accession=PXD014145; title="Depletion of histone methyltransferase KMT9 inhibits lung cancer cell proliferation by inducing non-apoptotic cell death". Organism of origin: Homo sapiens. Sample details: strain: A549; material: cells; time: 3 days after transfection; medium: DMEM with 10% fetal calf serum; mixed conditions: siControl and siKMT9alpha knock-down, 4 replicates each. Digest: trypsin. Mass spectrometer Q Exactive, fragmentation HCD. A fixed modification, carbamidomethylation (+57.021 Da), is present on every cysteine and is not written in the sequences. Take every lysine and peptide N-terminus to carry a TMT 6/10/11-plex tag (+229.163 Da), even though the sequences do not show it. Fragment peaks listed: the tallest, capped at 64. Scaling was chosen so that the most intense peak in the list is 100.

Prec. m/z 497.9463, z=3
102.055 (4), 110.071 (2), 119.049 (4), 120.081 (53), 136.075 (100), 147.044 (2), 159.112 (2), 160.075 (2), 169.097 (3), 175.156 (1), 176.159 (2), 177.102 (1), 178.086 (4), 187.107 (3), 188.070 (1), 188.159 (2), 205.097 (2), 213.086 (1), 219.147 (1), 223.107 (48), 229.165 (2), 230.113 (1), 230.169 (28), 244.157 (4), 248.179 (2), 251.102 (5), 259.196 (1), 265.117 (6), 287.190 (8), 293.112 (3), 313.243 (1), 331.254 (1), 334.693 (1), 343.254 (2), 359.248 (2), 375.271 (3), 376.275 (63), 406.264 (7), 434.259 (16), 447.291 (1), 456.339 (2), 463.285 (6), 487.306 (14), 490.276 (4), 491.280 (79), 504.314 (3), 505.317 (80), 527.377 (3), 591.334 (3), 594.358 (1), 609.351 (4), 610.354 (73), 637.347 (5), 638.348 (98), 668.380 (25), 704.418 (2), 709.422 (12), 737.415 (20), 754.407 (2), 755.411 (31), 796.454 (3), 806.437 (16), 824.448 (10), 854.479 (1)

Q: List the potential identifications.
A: GFGFVSYEK (prob. 0.99)

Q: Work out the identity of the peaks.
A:
376.275  y1
505.317  y2
668.380  y3
334.693  y3++
755.411  y4
854.479  y5
287.190  b1
434.259  b2
491.280  b3
638.348  b4
737.415  b5
824.448  b6
359.248  y1-NH3
487.306  y2-H2O
244.157  y2-H2O++
806.437  b6-H2O
259.196  a1
406.264  a2
463.285  a3
610.354  a4
709.422  a5
796.454  a6
159.112  int(VS-CO)
169.097  int(VS-H2O)
177.102  int(FG-CO)
187.107  int(VS)
205.097  int(FG)
223.107  int(SY-CO)
251.102  int(SY)
265.117  int(YE-CO)
293.112  int(YE)
102.055  immonium E
120.081  immonium F
136.075  immonium Y
230.169  tag ion

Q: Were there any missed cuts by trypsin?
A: It has none.

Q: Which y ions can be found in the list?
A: y1, y2, y3, y4 and y5.